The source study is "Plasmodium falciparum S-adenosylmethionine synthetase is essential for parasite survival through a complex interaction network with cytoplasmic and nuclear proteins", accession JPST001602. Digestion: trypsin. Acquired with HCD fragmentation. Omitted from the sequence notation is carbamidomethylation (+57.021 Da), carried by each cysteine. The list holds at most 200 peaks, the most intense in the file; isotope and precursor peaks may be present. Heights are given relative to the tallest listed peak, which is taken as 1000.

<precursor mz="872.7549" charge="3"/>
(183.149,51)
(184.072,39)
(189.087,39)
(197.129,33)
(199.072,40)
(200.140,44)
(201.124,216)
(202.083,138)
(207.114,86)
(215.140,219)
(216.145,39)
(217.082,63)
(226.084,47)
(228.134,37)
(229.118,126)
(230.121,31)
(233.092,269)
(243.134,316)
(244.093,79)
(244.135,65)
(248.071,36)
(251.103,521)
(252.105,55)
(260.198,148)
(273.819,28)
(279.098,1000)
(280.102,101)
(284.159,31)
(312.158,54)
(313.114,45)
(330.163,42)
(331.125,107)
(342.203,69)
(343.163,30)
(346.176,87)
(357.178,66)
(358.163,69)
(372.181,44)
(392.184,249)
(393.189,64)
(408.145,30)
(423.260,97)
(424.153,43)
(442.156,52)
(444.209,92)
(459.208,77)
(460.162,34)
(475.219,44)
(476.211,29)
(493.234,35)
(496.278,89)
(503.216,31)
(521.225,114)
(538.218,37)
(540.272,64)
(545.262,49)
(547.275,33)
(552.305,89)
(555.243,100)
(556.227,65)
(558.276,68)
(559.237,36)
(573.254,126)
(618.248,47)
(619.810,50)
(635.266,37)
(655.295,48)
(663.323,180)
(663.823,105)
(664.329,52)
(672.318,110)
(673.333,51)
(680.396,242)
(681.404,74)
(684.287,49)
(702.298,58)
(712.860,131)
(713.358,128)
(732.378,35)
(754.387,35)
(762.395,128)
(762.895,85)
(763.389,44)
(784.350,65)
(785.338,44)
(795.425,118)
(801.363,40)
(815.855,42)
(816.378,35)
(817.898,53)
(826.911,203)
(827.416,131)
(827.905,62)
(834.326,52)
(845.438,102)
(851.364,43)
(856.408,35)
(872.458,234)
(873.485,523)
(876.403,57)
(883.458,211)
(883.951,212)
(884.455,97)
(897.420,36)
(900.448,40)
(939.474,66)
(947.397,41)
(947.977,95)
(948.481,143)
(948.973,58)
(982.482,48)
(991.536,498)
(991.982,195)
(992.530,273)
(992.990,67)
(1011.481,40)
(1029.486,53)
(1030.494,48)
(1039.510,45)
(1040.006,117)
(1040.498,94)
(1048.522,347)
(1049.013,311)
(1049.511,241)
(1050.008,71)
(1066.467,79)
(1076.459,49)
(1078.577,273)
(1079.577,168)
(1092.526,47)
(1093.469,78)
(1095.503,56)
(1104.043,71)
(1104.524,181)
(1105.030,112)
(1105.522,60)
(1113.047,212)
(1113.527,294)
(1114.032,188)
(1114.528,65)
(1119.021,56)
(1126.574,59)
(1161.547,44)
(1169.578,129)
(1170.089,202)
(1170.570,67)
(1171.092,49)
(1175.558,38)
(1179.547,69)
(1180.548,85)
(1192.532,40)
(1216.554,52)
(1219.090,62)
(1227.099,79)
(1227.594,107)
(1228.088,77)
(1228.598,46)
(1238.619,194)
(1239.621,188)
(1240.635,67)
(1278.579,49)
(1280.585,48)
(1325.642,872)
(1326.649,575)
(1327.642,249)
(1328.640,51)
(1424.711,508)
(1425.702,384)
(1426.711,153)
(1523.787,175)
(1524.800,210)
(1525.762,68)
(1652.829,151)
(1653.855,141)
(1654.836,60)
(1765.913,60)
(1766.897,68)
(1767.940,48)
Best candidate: YDLENSELEVVSCSPVDKEYIK - 99%
Modified residues: only the fixed ones
Calculated monoisotopic mass: 2615.2313 Da
Mass error: +4.4 ppm
Share of listed intensity explained: 65%
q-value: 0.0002
Observed mass: 2615.243 Da
Peak identities:
* 184.07 = internal-NS-18
* 189.09 = internal-SE-28
* 197.13 = internal-PV
* 199.07 = internal-SE-18
* 201.12 = internal-DL-28
* 202.08 = internal-NS
* 215.14 = internal-LE-28
* 216.15 = internal-LE-28 isotope
* 217.08 = internal-SE
* 226.08 = internal-EN-18
* 229.12 = internal-DL
* 230.12 = internal-DL isotope
* 243.13 = internal-LE
* 244.09 = internal-EN
* 244.14 = internal-LE isotope
* 248.07 = internal-SC
* 251.10 = a2
* 252.11 = a2 isotope
* 260.20 = y2
* 279.10 = b2
* 280.10 = b2 isotope
* 284.16 = internal-SPV
* 312.16 = internal-PVD
* 313.11 = internal-ENS-18
* 331.13 = internal-ENS
* 342.20 = internal-LEV
* 357.18 = internal-LEN
* 358.16 = internal-DLE
* 392.18 = b3
* 393.19 = b3 isotope
* 423.26 = y3
* 444.21 = internal-LENS
* 459.21 = internal-SELE
* 493.23 = a4
* 496.28 = y8^2
* 503.22 = b4-18
* 521.23 = b4
* 552.31 = y4
* 618.25 = b5-17
* 619.81 = y10^2
* 635.27 = b5
* 663.32 = y11^2
* 663.82 = y11^2 isotope
* 664.33 = y11^2 2nd isotope
* 680.40 = y5
* 681.40 = y5 isotope
* 712.86 = y12^2
* 713.36 = y12^2 isotope
* 762.40 = y13^2
* 762.90 = y13^2 isotope
* 795.43 = y6
* 817.90 = y14-18^2
* 826.91 = y14^2
* 827.42 = y14^2 isotope
* 834.33 = b7-17
* 883.46 = y15^2
* 939.47 = y16-17^2
* 947.40 = b8-17
* 947.98 = y16^2
* 948.48 = y16^2 isotope
* 982.48 = y17-18^2
* 991.54 = y8
* 1039.51 = y18-18^2
* 1040.01 = y18-17^2
* 1040.50 = y18-17^2 isotope
* 1048.52 = y18^2
* 1076.46 = b9-17
* 1078.58 = y9
* 1079.58 = y9 isotope
* 1093.47 = b9
* 1104.04 = y19-18^2
* 1104.52 = y19-17^2
* 1105.03 = y19-17^2 isotope
* 1105.52 = y19-17^2 2nd isotope
* 1113.05 = y19^2
* 1169.58 = y20^2
* 1170.09 = y20^2 isotope
* 1192.53 = b10
* 1227.10 = y21^2
* 1227.59 = y21^2 isotope
* 1228.09 = y21^2 2nd isotope
* 1228.60 = y21^2 3rd isotope
* 1238.62 = y10
* 1239.62 = y10 isotope
* 1240.64 = y10 2nd isotope
* 1325.64 = y11
* 1326.65 = y11 isotope
* 1327.64 = y11 2nd isotope
* 1328.64 = y11 3rd isotope
* 1424.71 = y12
* 1523.79 = y13
* 1524.80 = y13 isotope
* 1652.83 = y14
* 1765.91 = y15